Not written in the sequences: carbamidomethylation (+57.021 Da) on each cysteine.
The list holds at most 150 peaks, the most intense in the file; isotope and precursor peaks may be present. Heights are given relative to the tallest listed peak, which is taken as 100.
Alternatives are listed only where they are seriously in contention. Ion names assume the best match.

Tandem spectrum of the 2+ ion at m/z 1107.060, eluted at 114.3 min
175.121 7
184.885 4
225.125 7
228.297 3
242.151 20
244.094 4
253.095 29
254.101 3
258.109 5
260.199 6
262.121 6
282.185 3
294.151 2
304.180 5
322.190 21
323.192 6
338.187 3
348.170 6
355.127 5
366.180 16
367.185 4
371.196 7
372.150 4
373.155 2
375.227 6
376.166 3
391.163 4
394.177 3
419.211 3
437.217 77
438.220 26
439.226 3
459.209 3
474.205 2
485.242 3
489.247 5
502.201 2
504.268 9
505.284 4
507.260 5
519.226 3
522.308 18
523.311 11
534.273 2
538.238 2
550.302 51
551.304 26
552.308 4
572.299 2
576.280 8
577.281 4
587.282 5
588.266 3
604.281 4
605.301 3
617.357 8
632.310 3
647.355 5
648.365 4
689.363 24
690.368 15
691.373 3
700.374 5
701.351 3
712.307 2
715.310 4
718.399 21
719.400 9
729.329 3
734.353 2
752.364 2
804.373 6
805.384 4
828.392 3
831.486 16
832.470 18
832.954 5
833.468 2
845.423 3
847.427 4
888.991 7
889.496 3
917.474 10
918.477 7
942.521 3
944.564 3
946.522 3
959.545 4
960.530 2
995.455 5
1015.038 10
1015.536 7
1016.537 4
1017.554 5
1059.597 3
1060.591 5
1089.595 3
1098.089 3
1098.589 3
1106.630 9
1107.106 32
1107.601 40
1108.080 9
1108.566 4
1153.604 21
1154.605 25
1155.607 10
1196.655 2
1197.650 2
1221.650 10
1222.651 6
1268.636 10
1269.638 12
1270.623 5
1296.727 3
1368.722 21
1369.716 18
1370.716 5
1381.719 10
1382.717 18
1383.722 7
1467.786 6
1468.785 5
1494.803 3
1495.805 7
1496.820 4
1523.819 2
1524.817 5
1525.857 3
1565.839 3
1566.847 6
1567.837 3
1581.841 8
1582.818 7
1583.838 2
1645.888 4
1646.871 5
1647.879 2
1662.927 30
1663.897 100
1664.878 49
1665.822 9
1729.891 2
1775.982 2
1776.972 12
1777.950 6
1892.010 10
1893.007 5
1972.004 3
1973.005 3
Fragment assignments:
260.199 → y2
375.227 → y3
504.268 → y4
617.357 → y5
718.399 → y6
831.486 → y7
959.545 → y8
1221.650 → y10
1368.722 → y11
1467.786 → y12
1581.841 → y13
1972.004 → y16
242.151 → b2
371.196 → b3
485.242 → b4
632.310 → b5
845.423 → b7
942.521 → y8-NH3
1089.595 → y9-NH3
225.125 → b2-NH3
729.329 → b6-NH3
828.392 → b7-NH3
719.400 → y6 isotope
1222.651 → y10 isotope
1369.716 → y11 isotope
1370.716 → y11 2nd isotope
1468.785 → y12 isotope
1973.005 → y16 isotope
Proposed peptide: IQENFNVFDFQLTLEDIK
Estimated probability: 90%
Also possible: n/a
Mods: none | Molecular formula: C102H153N23O32 | Bond coverage: 14 of 17 | Precursor neutral mass: 2212.105 Da | Residues whose order the peaks leave open: I1-Q2, D9-F10, I17-K18

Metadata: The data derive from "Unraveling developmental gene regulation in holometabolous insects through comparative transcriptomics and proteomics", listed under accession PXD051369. Material from Bombyx mori was analysed. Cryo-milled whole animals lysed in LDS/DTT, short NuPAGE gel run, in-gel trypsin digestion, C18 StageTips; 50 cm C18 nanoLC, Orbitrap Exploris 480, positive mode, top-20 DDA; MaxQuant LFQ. Experimental condition: material: whole animal; time: egg, freshly laid (white); stage: egg. enzyme=trypsin. Mass spectrometer Orbitrap Exploris 480, fragmentation HCD.